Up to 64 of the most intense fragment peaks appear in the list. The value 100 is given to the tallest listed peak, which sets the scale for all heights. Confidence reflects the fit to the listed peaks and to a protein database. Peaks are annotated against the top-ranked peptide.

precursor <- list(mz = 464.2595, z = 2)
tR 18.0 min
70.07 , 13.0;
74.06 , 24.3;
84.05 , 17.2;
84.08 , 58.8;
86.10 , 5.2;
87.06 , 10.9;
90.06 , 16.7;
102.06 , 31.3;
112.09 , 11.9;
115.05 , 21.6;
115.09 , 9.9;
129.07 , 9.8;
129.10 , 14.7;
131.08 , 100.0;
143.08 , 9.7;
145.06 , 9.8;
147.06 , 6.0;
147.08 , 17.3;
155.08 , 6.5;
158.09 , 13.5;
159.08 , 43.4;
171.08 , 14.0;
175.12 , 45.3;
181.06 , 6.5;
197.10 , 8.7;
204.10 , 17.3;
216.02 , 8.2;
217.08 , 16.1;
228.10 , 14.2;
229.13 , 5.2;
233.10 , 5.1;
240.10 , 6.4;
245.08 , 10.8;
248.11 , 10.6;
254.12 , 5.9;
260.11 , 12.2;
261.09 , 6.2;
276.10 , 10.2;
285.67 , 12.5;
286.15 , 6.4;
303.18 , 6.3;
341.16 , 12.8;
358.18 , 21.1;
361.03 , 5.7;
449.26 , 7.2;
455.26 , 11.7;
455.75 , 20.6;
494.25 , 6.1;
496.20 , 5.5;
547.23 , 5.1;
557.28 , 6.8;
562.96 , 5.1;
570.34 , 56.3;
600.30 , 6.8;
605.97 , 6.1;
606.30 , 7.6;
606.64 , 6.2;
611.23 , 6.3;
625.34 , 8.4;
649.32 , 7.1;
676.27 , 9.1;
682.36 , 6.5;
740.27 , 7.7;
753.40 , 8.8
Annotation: 70.07 (P immonium), 112.09 (R-NH3 immonium), 145.06 (b2), 158.09 (y1-NH3), 175.12 (y1), 229.13 (y2-NH3), 285.67 (y6++), 286.15 (y3-NH3), 303.18 (y3), 341.16 (b4-NH3), 358.18 (b4), 455.26 (prec-H2O++), 455.75 (prec-NH3++), 570.34 (y6), 625.34 (b7), 682.36 (b8), 753.40 (b9)
Peptide: SGGRPAVGAR (very high)
Modifications: none | Elemental formula: C37H66N16O12 | Precursor mass error: -0.2 ppm | Bond coverage: 5 of 9 | Source protein: Uncharacterized protein (Esi_0042_0127, D7G0T4) | Position in protein: 236-245 | Taxon: Ectocarpus siliculosus | Observed mass: 926.504 Da

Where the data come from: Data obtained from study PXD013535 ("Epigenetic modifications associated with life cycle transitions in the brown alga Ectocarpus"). The sample was taken from Ectocarpus siliculosus. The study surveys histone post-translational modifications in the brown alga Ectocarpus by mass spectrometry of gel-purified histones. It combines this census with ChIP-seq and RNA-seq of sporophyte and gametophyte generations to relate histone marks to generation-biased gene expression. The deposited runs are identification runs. Experimental condition: strain: Ec32; material: histones from isolated nuclei; extract: acid-extracted histones, SDS-PAGE gel band, protease digest. Proteolysis: trypsin. The instrument in this experiment was Q Exactive HF-X; ions were fragmented by HCD.